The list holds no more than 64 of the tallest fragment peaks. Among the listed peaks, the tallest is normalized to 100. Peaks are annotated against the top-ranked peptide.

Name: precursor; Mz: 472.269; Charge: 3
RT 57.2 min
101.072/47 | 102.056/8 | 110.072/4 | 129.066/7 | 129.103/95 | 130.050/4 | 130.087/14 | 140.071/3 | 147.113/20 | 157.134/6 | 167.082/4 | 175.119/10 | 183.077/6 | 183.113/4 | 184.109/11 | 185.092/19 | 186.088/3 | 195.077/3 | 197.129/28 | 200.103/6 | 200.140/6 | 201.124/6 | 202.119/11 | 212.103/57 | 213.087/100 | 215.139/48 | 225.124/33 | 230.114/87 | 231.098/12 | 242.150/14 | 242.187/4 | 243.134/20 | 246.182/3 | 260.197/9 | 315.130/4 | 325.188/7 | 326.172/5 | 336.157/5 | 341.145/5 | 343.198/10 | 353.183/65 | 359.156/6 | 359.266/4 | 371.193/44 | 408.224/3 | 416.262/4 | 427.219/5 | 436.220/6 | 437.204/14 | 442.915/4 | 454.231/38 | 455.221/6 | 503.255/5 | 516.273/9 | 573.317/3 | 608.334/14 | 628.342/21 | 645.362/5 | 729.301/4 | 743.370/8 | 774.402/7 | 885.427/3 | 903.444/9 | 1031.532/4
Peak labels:
- 102.056: imm(E)
- 129.103: y(1)-18
- 130.087: y(1)-17
- 147.113: y(1)
- 183.113: b(2)-17
- 200.140: b(2)
- 246.182: y(2)
- 359.266: y(3)
- 516.273: y(9)(2+)
- 608.334: y(11)(2+)
- 645.362: y(6)
- 774.402: y(7)
- 885.427: y(8)-18
- 903.444: y(8)
- 1031.532: y(9)
Top candidate: AKALKEEGNDLVK, strong
PTMs: none; Theoretical neutral mass: 1413.7827 Da; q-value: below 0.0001; Protein match: Mitochondrial import receptor subunit TOM34 (Tomm34, Q9CYG7); Location: 193-205; Residues the ladder does not order: A1-K2, A3-L4, G8-D10

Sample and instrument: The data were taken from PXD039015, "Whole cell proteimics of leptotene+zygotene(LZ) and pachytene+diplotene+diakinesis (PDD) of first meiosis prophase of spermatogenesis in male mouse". The sample derives from Mus musculus. Digestion: trypsin. Acquisition details: instrument Q Exactive Plus, fragmentation HCD.